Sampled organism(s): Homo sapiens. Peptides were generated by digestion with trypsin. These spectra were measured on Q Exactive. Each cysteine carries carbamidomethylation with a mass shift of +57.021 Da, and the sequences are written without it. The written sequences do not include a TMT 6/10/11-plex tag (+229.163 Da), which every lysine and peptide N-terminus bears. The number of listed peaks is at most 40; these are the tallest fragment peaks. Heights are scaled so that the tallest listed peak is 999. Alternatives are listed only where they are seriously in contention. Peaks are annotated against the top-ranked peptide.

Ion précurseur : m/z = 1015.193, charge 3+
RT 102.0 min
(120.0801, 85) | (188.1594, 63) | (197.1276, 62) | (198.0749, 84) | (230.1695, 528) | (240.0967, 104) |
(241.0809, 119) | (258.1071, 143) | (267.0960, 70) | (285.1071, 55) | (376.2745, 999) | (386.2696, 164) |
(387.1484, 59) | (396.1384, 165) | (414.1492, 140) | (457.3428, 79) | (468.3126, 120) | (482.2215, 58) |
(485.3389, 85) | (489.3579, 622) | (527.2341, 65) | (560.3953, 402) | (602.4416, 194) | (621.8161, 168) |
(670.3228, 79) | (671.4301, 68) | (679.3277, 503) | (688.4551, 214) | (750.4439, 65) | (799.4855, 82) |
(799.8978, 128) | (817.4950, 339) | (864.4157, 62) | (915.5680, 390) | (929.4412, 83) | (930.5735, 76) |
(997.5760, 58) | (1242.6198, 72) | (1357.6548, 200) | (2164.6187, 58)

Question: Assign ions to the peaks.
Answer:
y1+: 376.2745
y2+: 489.3579
cleaved tag: 230.1695
b11++: 679.3277
y3+: 560.3953
y5+: 817.4950
y4+: 688.4551
b11+: 1357.6548
b10++: 621.8161
b1+: 386.2696
int. QE: 258.1071
b13++: 799.8978
b2-NH3+: 468.3126
int. QE-H2O: 240.0967
b2+: 485.3389
y5-H2O+: 799.4855
b11-H2O++: 670.3228
a2+: 457.3428
y6+: 930.5735
b10+: 1242.6198
y4-NH3+: 671.4301
b5-NH3+: 750.4439
b14++: 864.4157
int. VP: 197.1276
int. QEE: 387.1484

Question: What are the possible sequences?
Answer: {"RVPGQGSSEDDLQEEEQIEQAIK": 0.99}

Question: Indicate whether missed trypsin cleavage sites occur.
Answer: The sequence shows 1: after R1.

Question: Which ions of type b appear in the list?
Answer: b1, b2, b10, b11, b13 and b14.

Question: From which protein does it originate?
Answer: Secretogranin-2 (SCG2, P13521), residues 526 to 548.

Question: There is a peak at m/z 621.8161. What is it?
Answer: The identity of the m/z 621.8161 peak is b10++: the first 10 residues (RVPGQGSSED), charge 2+.